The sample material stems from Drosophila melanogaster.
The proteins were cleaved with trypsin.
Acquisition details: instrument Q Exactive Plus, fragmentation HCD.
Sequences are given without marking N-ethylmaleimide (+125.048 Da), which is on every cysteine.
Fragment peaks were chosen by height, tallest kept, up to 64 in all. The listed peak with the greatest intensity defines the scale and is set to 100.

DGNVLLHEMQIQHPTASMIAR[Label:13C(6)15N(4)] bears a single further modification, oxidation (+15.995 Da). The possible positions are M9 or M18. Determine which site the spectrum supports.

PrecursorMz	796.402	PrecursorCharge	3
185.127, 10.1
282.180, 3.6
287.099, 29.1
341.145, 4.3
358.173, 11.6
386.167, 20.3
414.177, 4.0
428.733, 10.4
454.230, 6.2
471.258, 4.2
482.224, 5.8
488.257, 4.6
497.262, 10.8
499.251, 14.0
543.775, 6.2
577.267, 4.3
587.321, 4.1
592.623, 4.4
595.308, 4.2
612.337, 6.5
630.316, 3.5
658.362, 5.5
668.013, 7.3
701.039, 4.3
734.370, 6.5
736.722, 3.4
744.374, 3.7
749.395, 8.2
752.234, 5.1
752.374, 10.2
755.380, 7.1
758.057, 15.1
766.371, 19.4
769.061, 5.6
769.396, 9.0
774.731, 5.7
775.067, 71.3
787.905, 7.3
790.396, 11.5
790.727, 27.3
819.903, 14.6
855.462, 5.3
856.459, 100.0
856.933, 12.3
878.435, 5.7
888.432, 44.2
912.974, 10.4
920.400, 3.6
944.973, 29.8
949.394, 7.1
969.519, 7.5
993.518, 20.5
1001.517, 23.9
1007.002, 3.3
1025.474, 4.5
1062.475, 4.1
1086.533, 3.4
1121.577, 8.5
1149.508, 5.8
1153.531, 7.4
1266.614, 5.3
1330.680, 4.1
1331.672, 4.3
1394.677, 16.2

So it is M9: DGNVLLHEM[Oxidation]QIQHPTASMIAR[Label:13C(6)15N(4)]. Compatible with b13^2 at 766.371, y8 at 856.459 and y9 at 993.518: M9. Not compatible: M18.

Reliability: 99%
Explained peaks: 185.127: y1, 287.099: b3, 358.173: a4, 386.167: b4, 428.733: y8^2, 471.258: a5, 482.224: b5-17, 488.257: y9-18^2, 497.262: y9^2, 499.251: b5, 577.267: b10^2, 587.321: y5, 595.308: b6-17, 612.337: b6, 658.362: y6, 701.039: y18^3, 749.395: b7, 755.380: y13^2, 758.057: y20^3, 766.371: b13^2, 775.067: prec-64^3, 787.905: y14-64^2, 790.396: prec-18^3, 790.727: prec-17^3, 819.903: y14^2, 856.459: y8, 878.435: b8, 888.432: y15^2, 912.974: y16-64^2, 944.973: y16^2, 969.519: y17-64^2, 993.518: y9, 1001.517: y17^2, 1025.474: b9, 1121.577: y10, 1153.531: b10, 1266.614: b11, 1330.680: b12-64, 1394.677: b12